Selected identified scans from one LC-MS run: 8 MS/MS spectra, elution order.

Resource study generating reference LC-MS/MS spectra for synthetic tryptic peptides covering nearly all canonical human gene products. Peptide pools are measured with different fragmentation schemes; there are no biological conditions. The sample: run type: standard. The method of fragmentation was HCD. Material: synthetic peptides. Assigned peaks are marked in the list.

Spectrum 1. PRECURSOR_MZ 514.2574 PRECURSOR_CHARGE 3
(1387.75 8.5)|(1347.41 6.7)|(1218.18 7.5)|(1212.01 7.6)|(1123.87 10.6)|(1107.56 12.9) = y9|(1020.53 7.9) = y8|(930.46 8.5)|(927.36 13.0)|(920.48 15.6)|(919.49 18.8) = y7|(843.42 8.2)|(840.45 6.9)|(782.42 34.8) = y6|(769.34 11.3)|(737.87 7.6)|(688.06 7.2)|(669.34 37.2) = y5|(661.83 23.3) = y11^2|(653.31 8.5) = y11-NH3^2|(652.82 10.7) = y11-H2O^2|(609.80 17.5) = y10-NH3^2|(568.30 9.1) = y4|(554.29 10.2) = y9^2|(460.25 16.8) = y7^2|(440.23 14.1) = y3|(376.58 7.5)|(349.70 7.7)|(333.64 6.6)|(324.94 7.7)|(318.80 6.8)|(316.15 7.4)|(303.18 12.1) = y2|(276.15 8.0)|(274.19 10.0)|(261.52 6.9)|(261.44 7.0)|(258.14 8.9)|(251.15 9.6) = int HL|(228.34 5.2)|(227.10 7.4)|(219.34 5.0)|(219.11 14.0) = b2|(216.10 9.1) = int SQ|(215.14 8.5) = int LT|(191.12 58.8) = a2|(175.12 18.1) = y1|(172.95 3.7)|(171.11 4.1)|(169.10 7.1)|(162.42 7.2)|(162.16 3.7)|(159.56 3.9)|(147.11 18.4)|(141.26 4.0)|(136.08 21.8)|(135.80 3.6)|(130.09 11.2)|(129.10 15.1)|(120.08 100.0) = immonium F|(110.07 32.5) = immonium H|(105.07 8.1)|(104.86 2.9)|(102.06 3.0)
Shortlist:
  AFSQSTHLTQHQR	almost certain
Monoisotopic mass: 1539.7542 Da; Precursor neutral mass: 1539.750 Da; Order not fixed by the main ion series: A1-F2, S3-Q4

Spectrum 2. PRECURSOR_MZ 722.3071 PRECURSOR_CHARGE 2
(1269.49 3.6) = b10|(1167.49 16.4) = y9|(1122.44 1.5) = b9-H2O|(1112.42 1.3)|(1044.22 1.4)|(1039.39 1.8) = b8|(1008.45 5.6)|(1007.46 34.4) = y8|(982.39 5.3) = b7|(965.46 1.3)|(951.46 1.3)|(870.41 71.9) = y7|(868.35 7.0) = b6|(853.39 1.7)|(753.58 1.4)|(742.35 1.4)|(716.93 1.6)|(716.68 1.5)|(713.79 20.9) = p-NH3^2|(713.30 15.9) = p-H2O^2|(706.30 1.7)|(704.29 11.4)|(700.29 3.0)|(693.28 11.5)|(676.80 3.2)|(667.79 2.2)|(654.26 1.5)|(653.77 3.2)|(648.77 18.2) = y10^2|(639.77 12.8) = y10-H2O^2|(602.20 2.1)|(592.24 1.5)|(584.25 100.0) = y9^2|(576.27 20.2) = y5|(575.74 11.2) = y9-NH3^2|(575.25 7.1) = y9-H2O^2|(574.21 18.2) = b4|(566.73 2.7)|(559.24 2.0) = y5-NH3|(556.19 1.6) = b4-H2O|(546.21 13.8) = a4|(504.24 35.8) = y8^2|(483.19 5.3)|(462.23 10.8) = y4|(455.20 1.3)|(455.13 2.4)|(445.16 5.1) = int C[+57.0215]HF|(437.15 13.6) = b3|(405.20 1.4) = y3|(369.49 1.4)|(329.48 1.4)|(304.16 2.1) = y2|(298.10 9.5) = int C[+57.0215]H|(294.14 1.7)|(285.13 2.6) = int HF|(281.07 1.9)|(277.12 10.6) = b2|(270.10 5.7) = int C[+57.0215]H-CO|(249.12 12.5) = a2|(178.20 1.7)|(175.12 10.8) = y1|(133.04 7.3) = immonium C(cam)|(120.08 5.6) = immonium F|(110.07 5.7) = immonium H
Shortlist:
  FEC[+57.0215]HFFNGTER	almost certain
Monoisotopic mass: 1442.6037 Da; Precursor neutral mass: 1442.600 Da; Order not fixed by the main ion series: none

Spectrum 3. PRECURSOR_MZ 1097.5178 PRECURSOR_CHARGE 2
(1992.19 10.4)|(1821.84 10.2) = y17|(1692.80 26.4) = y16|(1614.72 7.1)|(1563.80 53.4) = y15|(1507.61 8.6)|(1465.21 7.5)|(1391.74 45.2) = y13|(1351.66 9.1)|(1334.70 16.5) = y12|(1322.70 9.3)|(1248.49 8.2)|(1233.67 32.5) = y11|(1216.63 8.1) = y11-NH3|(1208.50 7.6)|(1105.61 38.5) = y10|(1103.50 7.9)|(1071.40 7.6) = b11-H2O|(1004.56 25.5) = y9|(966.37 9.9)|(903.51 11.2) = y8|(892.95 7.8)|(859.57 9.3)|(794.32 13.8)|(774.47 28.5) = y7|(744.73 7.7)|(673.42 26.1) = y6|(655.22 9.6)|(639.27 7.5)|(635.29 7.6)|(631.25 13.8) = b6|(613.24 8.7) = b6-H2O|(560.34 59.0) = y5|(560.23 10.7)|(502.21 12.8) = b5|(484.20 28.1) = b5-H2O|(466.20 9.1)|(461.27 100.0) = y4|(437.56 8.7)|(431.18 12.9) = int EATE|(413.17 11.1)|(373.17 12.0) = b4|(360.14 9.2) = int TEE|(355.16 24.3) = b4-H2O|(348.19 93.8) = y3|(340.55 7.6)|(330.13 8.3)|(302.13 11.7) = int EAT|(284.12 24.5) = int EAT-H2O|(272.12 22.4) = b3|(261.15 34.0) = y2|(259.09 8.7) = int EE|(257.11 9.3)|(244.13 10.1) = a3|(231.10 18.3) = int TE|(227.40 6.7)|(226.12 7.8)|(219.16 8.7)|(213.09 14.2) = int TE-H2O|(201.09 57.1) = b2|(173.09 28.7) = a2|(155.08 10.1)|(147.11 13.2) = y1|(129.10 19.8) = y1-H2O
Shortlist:
  AEATEEGDGTQTTETLVLSNK	almost certain
Monoisotopic mass: 2193.0285 Da; Precursor neutral mass: 2193.021 Da; Order not fixed by the main ion series: A1-E2, G7-D8

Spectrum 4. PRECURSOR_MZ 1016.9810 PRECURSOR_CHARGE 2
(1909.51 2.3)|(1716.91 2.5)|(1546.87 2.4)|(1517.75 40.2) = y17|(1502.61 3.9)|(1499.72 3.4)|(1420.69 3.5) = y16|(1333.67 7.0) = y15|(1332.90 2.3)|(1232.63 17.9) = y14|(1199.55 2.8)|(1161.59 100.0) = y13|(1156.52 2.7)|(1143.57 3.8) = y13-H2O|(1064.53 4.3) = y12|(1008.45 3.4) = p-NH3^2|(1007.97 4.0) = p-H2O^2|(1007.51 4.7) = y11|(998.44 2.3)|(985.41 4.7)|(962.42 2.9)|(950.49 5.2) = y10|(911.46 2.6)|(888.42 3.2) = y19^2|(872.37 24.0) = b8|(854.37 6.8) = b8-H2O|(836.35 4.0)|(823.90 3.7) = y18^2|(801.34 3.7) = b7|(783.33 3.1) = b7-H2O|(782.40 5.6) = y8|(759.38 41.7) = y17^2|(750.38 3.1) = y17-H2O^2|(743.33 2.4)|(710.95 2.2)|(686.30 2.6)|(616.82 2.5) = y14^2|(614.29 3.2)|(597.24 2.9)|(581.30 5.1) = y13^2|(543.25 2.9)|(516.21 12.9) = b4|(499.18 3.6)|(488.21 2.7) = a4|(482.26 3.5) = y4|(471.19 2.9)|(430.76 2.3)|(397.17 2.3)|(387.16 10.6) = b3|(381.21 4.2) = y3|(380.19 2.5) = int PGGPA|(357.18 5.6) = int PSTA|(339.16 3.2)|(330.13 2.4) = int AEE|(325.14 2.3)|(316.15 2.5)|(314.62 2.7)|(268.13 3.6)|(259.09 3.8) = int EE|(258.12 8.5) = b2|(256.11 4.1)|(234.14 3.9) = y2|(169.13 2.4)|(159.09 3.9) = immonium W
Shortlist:
  WAEEPSTAPGGPAGATATFSK	almost certain
Monoisotopic mass: 2031.9538 Da; Precursor neutral mass: 2031.947 Da; Order not fixed by the main ion series: W1-A2, P12-A13, G14-A17, S20-K21

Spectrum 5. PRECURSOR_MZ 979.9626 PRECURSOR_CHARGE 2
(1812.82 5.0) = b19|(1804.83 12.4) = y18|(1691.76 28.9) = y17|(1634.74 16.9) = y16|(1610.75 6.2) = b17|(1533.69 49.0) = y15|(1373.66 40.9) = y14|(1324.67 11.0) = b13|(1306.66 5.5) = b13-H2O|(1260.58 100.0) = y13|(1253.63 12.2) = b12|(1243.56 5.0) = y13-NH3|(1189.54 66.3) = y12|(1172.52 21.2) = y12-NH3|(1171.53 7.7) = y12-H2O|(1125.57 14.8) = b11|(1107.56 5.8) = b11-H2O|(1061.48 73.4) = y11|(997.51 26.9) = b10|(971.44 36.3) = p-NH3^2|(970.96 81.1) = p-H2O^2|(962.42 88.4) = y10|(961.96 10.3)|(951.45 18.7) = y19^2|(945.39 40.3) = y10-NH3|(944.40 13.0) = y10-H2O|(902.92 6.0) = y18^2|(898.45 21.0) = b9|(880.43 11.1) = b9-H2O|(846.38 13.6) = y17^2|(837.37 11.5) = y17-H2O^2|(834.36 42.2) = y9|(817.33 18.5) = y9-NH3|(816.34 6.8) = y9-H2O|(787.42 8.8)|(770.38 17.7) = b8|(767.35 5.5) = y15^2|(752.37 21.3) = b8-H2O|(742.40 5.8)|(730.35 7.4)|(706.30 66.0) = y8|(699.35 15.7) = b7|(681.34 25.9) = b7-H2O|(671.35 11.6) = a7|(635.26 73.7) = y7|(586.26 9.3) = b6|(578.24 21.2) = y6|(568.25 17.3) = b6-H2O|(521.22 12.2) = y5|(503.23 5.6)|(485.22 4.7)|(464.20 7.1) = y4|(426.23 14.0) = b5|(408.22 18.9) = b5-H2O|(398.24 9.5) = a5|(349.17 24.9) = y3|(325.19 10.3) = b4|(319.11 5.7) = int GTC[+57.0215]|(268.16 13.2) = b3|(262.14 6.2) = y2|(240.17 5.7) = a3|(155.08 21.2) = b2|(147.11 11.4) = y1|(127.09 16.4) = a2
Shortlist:
  GPLGTC[+57.0215]LAQVQQAGGGDSDK	almost certain
Monoisotopic mass: 1957.9164 Da; Precursor neutral mass: 1957.911 Da; Order not fixed by the main ion series: none

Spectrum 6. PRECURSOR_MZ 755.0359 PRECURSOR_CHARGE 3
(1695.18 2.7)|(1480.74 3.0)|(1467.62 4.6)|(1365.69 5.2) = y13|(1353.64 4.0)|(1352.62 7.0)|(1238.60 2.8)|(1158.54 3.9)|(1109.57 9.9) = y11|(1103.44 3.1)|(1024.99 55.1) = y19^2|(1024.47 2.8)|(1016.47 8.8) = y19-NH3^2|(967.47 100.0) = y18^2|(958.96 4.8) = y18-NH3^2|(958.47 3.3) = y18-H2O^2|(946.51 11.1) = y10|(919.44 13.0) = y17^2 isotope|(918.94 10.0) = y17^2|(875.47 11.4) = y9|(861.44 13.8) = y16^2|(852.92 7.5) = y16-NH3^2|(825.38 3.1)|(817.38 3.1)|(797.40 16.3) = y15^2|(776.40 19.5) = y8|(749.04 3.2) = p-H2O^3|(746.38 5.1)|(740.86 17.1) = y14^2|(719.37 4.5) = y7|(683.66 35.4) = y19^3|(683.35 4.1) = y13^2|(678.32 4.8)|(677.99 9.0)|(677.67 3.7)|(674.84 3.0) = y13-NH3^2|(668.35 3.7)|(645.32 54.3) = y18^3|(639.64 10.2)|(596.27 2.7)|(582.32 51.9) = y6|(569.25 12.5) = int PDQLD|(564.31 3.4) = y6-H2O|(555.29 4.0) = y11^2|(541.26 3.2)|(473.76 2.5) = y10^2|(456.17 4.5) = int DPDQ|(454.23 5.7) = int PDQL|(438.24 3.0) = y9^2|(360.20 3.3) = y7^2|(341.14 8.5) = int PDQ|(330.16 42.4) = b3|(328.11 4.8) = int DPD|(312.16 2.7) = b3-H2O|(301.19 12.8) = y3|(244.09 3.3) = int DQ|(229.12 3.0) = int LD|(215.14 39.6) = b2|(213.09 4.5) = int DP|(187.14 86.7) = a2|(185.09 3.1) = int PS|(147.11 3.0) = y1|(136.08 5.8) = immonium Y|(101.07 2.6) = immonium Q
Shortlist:
  TLDPDQLDQQYAVGHPPSPGK	almost certain
Monoisotopic mass: 2262.0917 Da; Precursor neutral mass: 2262.086 Da; Order not fixed by the main ion series: T1-L2, P16-S18, P19-G20

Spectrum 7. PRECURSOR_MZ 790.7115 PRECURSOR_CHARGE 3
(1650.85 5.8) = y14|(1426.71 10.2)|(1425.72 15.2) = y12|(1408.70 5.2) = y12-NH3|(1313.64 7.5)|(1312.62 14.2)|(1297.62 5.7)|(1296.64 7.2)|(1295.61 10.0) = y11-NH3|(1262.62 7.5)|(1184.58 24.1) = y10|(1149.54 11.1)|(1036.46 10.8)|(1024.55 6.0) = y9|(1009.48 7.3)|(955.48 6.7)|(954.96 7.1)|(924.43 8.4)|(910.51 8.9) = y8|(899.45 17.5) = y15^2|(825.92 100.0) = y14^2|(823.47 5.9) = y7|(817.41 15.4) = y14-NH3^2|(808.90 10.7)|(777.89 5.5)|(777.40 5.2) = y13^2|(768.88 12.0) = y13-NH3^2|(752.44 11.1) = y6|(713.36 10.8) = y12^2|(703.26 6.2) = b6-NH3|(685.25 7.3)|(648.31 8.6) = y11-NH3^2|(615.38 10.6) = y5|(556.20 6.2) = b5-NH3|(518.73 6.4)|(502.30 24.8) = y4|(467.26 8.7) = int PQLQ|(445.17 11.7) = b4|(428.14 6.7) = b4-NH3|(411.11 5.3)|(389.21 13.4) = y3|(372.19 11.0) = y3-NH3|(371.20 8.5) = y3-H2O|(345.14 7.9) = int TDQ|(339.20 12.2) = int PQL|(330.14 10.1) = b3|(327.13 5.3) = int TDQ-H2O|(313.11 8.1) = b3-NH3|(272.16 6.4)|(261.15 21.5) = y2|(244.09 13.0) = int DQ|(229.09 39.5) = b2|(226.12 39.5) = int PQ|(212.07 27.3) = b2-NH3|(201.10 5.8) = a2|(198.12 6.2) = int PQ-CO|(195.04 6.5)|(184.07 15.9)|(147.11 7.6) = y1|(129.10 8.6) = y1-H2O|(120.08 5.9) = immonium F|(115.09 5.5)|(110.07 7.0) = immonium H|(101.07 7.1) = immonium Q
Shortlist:
  NNTDQFPQLQC[+57.0215]NSAHILQNK	almost certain
Monoisotopic mass: 2369.1182 Da; Precursor neutral mass: 2369.113 Da; Order not fixed by the main ion series: L9-Q10

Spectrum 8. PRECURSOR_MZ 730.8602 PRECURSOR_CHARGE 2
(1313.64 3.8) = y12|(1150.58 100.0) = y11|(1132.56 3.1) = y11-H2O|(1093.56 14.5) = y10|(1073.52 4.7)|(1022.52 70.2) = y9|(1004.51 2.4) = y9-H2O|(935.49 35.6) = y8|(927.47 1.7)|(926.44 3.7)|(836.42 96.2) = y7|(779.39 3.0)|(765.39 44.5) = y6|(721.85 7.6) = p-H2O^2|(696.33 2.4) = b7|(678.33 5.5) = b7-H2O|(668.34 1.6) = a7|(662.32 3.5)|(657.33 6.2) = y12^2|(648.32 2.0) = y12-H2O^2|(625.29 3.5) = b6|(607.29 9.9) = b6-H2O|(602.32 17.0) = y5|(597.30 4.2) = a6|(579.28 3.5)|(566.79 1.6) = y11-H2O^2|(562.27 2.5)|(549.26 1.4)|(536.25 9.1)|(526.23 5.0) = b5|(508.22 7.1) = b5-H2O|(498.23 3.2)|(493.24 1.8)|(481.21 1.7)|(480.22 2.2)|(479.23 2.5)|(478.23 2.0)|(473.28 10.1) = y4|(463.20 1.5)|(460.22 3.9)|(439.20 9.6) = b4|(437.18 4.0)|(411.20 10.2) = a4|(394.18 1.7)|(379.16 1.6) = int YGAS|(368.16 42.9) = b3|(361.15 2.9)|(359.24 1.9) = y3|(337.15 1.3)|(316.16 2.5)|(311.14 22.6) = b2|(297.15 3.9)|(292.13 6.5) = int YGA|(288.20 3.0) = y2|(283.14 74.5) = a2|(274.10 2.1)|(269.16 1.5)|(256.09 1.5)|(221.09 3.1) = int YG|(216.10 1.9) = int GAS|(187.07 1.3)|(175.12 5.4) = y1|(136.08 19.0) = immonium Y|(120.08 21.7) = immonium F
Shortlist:
  FYGASVAYENALR	almost certain
Monoisotopic mass: 1459.7096 Da; Precursor neutral mass: 1459.706 Da; Order not fixed by the main ion series: none